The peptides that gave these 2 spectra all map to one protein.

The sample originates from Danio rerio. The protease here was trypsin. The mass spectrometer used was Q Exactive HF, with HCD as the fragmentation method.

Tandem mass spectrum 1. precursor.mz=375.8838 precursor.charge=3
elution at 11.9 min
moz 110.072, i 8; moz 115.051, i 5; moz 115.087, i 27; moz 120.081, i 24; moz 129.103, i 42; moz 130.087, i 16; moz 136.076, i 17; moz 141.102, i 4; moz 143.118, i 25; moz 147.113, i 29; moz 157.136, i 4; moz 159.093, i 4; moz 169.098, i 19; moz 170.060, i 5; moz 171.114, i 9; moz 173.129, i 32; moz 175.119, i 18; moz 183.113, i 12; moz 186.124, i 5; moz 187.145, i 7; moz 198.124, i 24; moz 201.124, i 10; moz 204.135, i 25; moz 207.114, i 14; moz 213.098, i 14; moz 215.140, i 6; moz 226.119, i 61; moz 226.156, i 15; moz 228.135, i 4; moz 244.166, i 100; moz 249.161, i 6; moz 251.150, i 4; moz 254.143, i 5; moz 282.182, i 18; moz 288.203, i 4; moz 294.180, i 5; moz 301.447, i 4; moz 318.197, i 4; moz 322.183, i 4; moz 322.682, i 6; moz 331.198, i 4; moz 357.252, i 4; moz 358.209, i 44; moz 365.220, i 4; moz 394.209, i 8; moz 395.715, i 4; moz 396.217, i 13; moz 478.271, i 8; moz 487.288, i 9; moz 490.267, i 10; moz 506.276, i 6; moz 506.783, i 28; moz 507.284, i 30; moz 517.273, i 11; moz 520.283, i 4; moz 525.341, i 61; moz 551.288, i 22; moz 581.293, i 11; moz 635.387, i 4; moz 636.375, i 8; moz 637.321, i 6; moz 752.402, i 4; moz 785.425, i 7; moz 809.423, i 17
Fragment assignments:
mz,ion
147.11,y1
204.14,y2
785.43,y7
478.27,y9^2
506.78,y10^2
171.11,b2
228.14,b3
490.27,b10^2
129.10,y1-18
130.09,y1-17
186.12,y2-18
143.12,a2
507.28,y10^2+i
Interpretation: LGGIVRPNDGK
Probability correct: 99%

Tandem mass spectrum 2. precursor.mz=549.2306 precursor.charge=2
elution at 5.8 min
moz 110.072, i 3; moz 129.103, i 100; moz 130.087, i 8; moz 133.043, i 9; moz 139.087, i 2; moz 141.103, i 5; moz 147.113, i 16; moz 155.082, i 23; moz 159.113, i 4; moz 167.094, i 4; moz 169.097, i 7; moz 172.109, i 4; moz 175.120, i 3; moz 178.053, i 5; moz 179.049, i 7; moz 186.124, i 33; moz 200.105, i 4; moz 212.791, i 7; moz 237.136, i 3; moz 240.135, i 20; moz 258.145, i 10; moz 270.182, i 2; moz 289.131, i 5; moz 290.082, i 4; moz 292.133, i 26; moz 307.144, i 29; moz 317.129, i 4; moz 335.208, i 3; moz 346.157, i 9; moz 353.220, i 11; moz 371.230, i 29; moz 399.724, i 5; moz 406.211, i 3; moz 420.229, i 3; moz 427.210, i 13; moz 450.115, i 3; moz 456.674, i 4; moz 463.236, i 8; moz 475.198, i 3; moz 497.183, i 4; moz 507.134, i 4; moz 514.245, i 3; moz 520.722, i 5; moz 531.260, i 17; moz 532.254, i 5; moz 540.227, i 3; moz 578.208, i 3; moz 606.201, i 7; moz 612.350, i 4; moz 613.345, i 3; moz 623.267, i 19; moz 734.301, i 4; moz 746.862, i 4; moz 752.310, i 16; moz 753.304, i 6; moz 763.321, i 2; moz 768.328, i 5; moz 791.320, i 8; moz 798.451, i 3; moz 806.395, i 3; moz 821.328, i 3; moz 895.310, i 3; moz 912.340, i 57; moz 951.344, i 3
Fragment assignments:
mz,ion
147.11,y1
307.14,y2
406.21,y3
463.24,y4
623.27,y5
752.31,y6
912.34,y7
456.67,y7^2
520.72,y8^2
186.12,b2
346.16,b3
475.20,b4
791.32,b7
951.34,b8
129.10,y1-18
130.09,y1-17
289.13,y2-18
734.30,y6-18
895.31,y7-17
169.10,b2-17
763.32,a7
540.23,precursor-18^2
317.13,internal C(+57.02)GV
450.12,internal C(+57.02)EC(+57.02)
507.13,internal C(+57.02)EC(+57.02)G
578.21,internal KC(+57.02)EC(+57.02)
133.04,Imm-C(cam)
Interpretation: GKC(+57.02)EC(+57.02)GVC(+57.02)K
Probability correct: 99%

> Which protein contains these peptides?
Integrin beta (itgb1b.1, B3DIV2).

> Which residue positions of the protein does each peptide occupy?
LGGIVRPNDGK (283-293), GKCECGVCK (605-613).

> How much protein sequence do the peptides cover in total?
20 of its 787 residues (3%).